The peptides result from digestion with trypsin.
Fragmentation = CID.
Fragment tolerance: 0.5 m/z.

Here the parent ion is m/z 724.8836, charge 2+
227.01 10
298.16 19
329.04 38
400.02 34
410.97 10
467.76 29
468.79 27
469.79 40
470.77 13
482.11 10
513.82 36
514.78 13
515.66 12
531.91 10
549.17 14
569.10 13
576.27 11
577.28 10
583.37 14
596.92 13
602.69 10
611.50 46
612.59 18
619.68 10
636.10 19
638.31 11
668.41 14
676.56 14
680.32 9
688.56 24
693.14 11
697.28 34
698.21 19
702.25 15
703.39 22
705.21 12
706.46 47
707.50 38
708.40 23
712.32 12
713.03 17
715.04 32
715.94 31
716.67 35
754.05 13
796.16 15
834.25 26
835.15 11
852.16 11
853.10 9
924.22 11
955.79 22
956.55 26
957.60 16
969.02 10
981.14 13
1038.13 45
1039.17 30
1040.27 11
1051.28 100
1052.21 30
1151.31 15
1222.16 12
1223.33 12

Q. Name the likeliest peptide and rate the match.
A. ILAIGEESSSSSLR
Est. probability: 99%

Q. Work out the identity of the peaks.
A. b2 at 227.01; b3 at 298.16; b4 at 410.97; y5 at 549.17; a6 at 569.10; y11 2+ at 576.27; y12 2+ at 611.50; y6 at 636.10; y13 2+ at 668.41; y7-H2O at 705.21; p-NH3 2+ at 716.67; y8-H2O at 834.25; y8-H2O M+1 at 835.15; y8 at 852.16; y9 at 981.14; y10 at 1038.13; y10 M+1 at 1039.17; y11 at 1151.31

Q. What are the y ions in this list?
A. y5, y6, y8, y9, y10, y11, y12 and y13.

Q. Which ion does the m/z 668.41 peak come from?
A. The ion observed at m/z 668.41 is y13 2+. It represents the last 13 residues (LAIGEESSSSSLR), charge 2+.